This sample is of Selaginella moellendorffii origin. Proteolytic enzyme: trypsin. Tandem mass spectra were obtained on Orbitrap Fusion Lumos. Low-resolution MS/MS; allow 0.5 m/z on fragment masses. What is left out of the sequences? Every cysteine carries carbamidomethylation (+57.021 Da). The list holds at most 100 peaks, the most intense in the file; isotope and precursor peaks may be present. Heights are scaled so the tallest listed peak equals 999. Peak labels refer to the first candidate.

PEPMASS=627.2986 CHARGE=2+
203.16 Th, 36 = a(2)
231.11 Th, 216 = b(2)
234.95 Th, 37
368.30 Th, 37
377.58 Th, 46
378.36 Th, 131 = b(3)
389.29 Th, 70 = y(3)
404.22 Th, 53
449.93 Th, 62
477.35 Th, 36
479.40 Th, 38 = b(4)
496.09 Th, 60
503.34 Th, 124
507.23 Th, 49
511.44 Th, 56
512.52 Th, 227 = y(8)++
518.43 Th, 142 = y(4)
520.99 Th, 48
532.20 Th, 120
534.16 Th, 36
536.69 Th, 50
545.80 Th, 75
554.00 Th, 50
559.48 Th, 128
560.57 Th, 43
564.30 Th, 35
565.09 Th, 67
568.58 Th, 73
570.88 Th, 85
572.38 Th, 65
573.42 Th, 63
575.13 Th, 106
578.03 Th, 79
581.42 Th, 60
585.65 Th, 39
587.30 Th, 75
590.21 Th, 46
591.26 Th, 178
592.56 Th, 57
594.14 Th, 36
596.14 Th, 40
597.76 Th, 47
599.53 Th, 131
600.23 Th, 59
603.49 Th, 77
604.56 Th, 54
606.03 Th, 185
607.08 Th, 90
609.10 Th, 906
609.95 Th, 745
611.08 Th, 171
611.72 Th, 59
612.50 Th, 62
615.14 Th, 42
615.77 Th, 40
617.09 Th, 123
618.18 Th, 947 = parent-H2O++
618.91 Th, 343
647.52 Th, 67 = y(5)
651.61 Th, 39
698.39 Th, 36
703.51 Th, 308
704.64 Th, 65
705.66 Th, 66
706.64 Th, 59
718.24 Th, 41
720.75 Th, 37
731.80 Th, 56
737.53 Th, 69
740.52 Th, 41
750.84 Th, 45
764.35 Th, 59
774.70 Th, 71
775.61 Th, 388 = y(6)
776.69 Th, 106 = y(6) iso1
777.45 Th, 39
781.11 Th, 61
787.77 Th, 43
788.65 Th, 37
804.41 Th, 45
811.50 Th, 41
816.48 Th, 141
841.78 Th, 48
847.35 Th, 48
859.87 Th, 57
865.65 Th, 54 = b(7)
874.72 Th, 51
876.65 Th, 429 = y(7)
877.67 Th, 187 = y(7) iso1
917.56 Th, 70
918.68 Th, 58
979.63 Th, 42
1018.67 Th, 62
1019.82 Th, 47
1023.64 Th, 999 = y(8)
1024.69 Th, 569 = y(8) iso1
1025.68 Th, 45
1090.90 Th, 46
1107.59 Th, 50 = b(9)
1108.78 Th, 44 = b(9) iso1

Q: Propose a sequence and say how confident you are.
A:
#1 TEFTQEEIEK [very high, 99%]

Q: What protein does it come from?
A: Malate dehydrogenase (SELMODRAFT_133168, D8T6P0), residues 221 to 230; the same sequence is also encoded elsewhere (other genes: 1).

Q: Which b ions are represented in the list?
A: b2, b3, b4, b7 and b9.